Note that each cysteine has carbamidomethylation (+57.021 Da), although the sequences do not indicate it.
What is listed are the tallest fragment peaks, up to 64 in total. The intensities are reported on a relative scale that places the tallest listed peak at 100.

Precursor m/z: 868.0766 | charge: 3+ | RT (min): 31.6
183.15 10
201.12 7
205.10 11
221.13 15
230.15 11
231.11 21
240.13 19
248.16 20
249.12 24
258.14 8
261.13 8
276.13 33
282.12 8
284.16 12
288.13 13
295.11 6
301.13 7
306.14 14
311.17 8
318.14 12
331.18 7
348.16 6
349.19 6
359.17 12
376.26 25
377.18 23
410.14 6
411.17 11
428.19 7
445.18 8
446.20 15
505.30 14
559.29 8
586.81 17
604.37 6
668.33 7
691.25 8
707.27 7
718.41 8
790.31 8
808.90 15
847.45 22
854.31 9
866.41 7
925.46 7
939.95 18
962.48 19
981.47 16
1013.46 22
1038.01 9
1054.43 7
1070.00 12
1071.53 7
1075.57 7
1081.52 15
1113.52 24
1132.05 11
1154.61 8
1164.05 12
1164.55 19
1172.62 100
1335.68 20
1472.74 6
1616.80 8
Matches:
  AGFTSIM(+15.99)FDGSHYPIDENVEKTK [0.99]
Modified residues: oxidation on M7; Elemental formula: C115H172N28O39S; Calculated mass: 2601.2057 Da; Cleavages seen: 18 of 22; From protein: Fructose-1,6-bisphosphate aldolase, class II (fba, C7G5D8); Location: 97-119; Taxon: Roseburia intestinalis; Precursor neutral mass: 2601.208 Da; Order not shown by the fragments: A1-F3, G10-S11, T22-K23
Identified fragments: 1172.62 is y10, 276.13 is b3, 376.26 is y3, 1113.52 is y19++, 249.12 is int(FT), 377.18 is b4, 1013.46 is y17++, 847.45 is y7, 231.11 is int(FT-H2O), 1335.68 is y11, 248.16 is y2, 1164.55 is y20++ isotope, 240.13 is int(EK-H2O), 962.48 is y8, 939.95 is y16++, 586.81 is y10++, 981.47 is y17-CH4SO++, 446.20 is b5-H2O, 808.90 is y14++, 221.13 is int(FT-CO), 1081.52 is y19-CH4SO++, 505.30 is y4, 306.14 is int(GFT), 288.13 is int(GFT-H2O), 1070.00 is y18++, 359.17 is b4-H2O, 1164.05 is y20++, 230.15 is y2-H2O, 205.10 is int(GF), 1132.05 is y20-CH4SO++, 1038.01 is y18-CH4SO++, 1154.61 is y10-H2O, 282.12 is int(GSH), 445.18 is int(GSHY), 1616.80 is y14, 559.29 is b6-H2O, 718.41 is y6, 258.14 is int(EK), 261.13 is int(IM(+15.99)), 301.13 is int(HY), 201.12 is int(SI), 866.41 is y15++, 1075.57 is y9, 295.11 is int(M(+15.99)F), 604.37 is y5, 348.16 is int(SIM(+15.99)), 410.14 is int(M(+15.99)FD), 349.19 is a4, 1472.74 is y12

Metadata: Sample: Roseburia intestinalis L1-82. Sample conditions: strain: L1-82; genome: PRJNA30005; medium: YCFA with 0.5% glucose; time: mid-exponential phase. Enzyme: trypsin. Run on Q Exactive, fragmented with HCD.